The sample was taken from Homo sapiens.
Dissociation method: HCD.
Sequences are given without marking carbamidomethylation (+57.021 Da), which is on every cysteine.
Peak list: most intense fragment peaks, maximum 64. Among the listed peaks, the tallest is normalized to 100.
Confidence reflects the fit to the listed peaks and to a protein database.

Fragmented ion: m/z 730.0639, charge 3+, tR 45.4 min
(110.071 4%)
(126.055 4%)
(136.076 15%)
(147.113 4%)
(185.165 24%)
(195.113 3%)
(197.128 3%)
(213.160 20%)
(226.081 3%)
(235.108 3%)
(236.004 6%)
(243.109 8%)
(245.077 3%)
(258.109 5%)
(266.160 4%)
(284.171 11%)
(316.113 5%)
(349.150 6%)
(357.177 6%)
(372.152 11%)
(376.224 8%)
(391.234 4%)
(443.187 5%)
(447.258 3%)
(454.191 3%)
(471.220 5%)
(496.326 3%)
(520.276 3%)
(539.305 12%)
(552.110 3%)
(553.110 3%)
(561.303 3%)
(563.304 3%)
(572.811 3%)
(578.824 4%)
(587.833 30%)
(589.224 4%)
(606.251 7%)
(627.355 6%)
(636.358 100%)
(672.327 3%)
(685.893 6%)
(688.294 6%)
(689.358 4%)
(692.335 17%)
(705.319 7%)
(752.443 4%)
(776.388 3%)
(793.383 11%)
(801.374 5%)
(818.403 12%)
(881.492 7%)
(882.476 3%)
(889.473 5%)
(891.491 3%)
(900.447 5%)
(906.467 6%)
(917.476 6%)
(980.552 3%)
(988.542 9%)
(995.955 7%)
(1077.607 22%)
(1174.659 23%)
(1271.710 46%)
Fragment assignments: 110.071 -> immonium H | 136.076 -> immonium Y | 147.113 -> y1 | 185.165 -> a2 | 195.113 -> internal PP | 197.128 -> internal VP | 213.160 -> b2 | 235.108 -> internal YA | 243.109 -> internal NQ | 258.109 -> internal QE | 266.160 -> y2-H2O | 284.171 -> y2 | 349.150 -> internal YAN | 357.177 -> internal QEV | 372.152 -> internal NQE | 376.224 -> b3 | 391.234 -> internal VPPP | 443.187 -> internal ANQE | 447.258 -> b4 | 471.220 -> internal NQEV | 496.326 -> y4 | 520.276 -> internal PPPVE | 539.305 -> y9²⁺ | 561.303 -> b5 | 578.824 -> y10-H2O²⁺ | 587.833 -> y10²⁺ | 627.355 -> y11-H2O²⁺ | 636.358 -> y11²⁺ | 672.327 -> b6-NH3 | 685.893 -> y12²⁺ | 689.358 -> b6 | 752.443 -> y6 | 801.374 -> b7-NH3 | 818.403 -> b7 | 881.492 -> y7 | 889.473 -> a8 | 900.447 -> b8-NH3 | 917.476 -> b8 | 980.552 -> y8 | 1077.607 -> y9 | 1174.659 -> y10 | 1271.710 -> y11
Sequence: IVYANQEVPPPVEQQLVHK
Reliability: 99%
Lower-ranked matches: n/a
Molecular formula: C100H158N26O29
Theoretical neutral mass: 2187.1688 Da
Error: +0.5 ppm
Intensity explained: 79%
Source protein: Chondroitin sulfate N-acetylgalactosaminyltransferase 2 (CSGALNACT2, Q8N6G5)
Protein's organism: Homo sapiens
Neutral mass: 2187.170 Da